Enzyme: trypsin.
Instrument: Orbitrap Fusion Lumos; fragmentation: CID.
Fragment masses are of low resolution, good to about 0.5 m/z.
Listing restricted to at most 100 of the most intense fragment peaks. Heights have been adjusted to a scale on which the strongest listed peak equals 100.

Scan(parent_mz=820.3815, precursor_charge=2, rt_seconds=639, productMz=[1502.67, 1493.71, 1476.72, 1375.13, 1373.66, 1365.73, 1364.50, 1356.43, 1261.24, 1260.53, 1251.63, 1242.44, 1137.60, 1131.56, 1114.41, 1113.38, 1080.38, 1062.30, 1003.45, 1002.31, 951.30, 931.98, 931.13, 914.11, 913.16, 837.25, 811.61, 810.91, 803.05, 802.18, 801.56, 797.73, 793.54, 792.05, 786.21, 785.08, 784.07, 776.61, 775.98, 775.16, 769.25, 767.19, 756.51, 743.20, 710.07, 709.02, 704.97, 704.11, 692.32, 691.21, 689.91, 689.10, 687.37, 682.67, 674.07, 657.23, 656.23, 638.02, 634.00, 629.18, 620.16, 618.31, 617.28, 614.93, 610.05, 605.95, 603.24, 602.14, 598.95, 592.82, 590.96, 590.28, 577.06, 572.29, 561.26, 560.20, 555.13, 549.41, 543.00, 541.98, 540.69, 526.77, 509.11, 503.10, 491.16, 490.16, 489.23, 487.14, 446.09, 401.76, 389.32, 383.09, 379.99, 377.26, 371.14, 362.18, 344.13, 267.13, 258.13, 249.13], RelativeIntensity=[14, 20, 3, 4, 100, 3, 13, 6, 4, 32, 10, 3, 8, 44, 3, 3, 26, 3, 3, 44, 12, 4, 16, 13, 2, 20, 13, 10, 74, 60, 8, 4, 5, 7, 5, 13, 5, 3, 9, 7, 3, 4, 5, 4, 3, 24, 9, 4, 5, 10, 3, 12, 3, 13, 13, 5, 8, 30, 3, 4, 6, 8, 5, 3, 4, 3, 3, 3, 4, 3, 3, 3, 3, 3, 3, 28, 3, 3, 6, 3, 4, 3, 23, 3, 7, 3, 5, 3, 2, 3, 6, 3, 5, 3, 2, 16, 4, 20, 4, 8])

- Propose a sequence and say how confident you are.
  - HELEEAQNEGNLEK [0.99]

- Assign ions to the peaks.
  249.13 b(2)-H2O; 258.13 y(2)-H2O; 267.13 b(2); 362.18 b(3)-H2O; 371.14 y(3)-H2O; 379.99 b(3); 389.32 y(3); 491.16 b(4)-H2O; 503.10 y(4); 509.11 b(4); 560.20 y(5); 561.26 y(5) isotope; 620.16 b(5)-H2O; 638.02 b(5); 682.67 b(12)²⁺; 689.10 y(6); 689.91 y(6) isotope; 691.21 b(6)-H2O; 692.32 b(6)-H2O isotope; 709.02 b(6); 710.07 b(6) isotope; 803.05 y(7); 811.61 prec-H2O²⁺; 837.25 b(7); 931.13 y(8); 931.98 y(8) isotope; 951.30 b(8); 1002.31 y(9); 1003.45 y(9) isotope; 1062.30 b(9)-H2O; 1080.38 b(9); 1113.38 y(10)-H2O; 1131.56 y(10); 1242.44 y(11)-H2O; 1251.63 b(11); 1260.53 y(11); 1356.43 y(12)-NH3; 1364.50 b(12); 1373.66 y(12); 1493.71 b(13); 1502.67 y(13)

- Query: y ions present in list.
  y3, y4, y5, y6, y7, y8, y9, y10, y11, y12 and y13.

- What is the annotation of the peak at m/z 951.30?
  For m/z 951.30, the assignment is b(8): the first 8 residues (HELEEAQN), charge 1+.

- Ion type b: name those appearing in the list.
  b2, b3, b4, b5, b6, b7, b8, b9, b11, b12 and b13.

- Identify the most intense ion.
  What appears at m/z 1373.66 is y(12), namely the last 12 residues (LEEAQNEGNLEK), charge 1+.